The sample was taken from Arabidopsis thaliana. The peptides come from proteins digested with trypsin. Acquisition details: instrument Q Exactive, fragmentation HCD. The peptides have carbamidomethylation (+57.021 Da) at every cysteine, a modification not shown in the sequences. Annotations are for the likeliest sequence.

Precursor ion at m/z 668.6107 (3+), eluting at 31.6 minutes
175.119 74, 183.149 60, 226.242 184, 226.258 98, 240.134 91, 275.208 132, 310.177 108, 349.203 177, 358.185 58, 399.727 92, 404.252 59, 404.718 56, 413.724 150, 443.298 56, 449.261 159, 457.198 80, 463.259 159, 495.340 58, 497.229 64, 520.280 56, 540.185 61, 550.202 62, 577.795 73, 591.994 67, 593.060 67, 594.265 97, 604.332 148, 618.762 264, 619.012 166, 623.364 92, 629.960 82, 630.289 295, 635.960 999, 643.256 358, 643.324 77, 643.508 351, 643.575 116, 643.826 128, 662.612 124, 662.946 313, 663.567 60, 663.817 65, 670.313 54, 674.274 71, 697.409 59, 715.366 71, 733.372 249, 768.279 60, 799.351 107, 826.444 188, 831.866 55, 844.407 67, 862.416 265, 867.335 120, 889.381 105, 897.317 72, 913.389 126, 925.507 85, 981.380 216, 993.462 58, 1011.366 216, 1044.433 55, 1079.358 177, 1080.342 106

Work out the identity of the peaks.
y2 = 275.21; y3 = 404.25; y5 = 604.33; y6 = 733.37; y7 = 862.42; y8 = 993.46; y8++ = 497.23; b6 = 768.28; b7 = 897.32; b8 = 1011.37; y6-H2O = 715.37; y6-H2O++ = 358.19; y7-H2O = 844.41; y14-H3PO4++ = 831.87; y15-H3PO4++ = 889.38; b6-H3PO4 = 670.31; b7-H3PO4 = 799.35; b8-H3PO4 = 913.39; b8-H3PO4++ = 457.20; b9-H3PO4 = 1044.43; prec-H3PO4+++ = 635.96; prec-H2O+++ = 662.61

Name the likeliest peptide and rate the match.
1. KDLS[+79.9663]EDENMEEAEEKK (99%)

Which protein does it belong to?
LOW protein: zinc finger CCCH domain protein (MYN8.5, Q9LV05), residues 1114 to 1129 (not unique: other genes encoding it, 3).

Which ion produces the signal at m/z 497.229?
The identity of the m/z 497.229 peak is y8++: the last 8 residues (MEEAEEKK), charge 2+.